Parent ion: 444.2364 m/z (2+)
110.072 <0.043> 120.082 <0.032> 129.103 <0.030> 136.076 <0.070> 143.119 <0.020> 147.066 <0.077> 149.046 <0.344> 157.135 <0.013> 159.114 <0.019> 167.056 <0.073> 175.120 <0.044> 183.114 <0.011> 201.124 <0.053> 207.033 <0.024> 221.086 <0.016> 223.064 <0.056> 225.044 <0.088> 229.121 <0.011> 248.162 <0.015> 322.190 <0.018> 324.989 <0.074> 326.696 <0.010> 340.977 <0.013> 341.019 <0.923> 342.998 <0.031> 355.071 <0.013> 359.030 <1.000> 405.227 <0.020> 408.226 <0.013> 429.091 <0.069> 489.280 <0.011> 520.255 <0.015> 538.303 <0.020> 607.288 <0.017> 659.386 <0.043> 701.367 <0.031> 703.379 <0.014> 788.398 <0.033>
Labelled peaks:
ion	m/z
y1+	175.120
y4+	538.303
y5+	701.367
y6+	788.398
a2+	159.114
Imm-Y	136.076
What it could be: {"VSYSLYR": "80%"}
Measured neutral mass: 886.458 Da

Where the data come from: The sample originates from Saccharomyces cerevisiae. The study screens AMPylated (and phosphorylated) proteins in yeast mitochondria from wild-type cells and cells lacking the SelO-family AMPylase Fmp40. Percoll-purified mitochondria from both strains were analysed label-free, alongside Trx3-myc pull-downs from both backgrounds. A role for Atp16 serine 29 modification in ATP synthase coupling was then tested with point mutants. Recorded for this sample: material: mitochondria; genotype: wild type; method: Orbitrap Exploris 480, DDA positive mode. Peptides were generated by digestion with trypsin. The peptide ions were fragmented by HCD.